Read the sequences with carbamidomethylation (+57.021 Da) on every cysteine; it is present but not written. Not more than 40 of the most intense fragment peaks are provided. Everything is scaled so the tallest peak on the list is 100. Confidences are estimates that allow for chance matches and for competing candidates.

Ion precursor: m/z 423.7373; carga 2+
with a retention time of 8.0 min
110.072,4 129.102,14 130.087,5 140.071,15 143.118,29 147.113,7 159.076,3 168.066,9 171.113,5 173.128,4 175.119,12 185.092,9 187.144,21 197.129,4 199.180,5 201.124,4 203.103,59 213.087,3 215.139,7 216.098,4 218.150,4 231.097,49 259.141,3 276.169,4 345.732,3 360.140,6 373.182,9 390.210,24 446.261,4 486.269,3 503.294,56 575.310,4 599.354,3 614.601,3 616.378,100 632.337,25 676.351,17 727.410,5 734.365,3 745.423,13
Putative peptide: TEIINTR (almost certain)
Chemical formula: C35H63N11O13
Calculated monoisotopic mass: 845.4607 Da
Explained intensity: 62%
Taxon: Saccharomyces cerevisiae
Termini: one end was not made by the enzyme
Peak assignments:
175.119,y1
276.169,y2
390.210,y3
503.294,y4
616.378,y5
745.423,y6
231.097,b2
259.141,y2-NH3
373.182,y3-NH3
486.269,y4-NH3
599.354,y5-NH3
727.410,y6-H2O
213.087,b2-H2O
203.103,a2
216.098,internal NT

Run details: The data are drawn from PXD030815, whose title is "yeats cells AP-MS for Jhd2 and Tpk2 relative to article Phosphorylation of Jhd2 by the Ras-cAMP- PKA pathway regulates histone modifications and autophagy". The biological material was derived from Saccharomyces cerevisiae. Conditions of this sample: material: affinity-purified protein complexes from cell lysate; medium: YPD rich medium; time: grown to OD600 1.0; extract: anti-FLAG or IgG bead affinity purification, on-bead trypsin digest. Peptides were produced with trypsin as the protease. MS instrument: Q Exactive HF | fragmentation: HCD.